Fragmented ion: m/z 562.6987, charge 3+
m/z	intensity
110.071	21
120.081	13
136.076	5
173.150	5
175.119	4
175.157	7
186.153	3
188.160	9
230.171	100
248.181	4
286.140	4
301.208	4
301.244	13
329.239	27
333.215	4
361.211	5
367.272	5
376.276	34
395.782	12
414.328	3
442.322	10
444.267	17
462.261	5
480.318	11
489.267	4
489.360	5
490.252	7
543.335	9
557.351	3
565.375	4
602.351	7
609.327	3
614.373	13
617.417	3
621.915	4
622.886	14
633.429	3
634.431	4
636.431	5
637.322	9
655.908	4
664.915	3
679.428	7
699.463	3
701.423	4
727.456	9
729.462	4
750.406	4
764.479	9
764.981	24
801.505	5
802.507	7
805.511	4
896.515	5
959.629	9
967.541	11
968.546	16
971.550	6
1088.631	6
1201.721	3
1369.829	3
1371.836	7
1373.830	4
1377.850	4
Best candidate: (+229.16)-VDLGLPEK(+229.16)K(+229.16) [very strong]
PTMs: a TMT 6/10/11-plex tag on the N-terminus, a TMT 6/10/11-plex tag on K8 and a TMT 6/10/11-plex tag on K9; Formula: C69[13C]12H139N14[15N]3O20; Calculated monoisotopic mass: 1685.0696 Da; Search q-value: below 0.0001; Protein's organism: Homo sapiens; Precursor neutral mass: 1685.074 Da; Residues whose order the peaks leave open: P6-E7
Peak labels:
230.171  intact tag
376.276  y1
329.239  b1
444.267  b2
614.373  b4
301.244  a1
480.318  y4^2+
727.456  b5
959.629  y4
679.428  y8^2+
367.272  y2^2+
286.140  internal-DLG
621.915  y7^2+
565.375  y6^2+
655.908  b8^2+
699.463  a5
557.351  b3

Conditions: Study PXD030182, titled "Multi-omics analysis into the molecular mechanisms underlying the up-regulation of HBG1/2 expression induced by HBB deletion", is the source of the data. The specimen is from Homo sapiens. Sample conditions: strain: HUDEP2; material: cells; mixed conditions: wild type and HBB knockout. The digestion used trypsin. The spectra come from LTQ Orbitrap, and fragmentation was by HCD.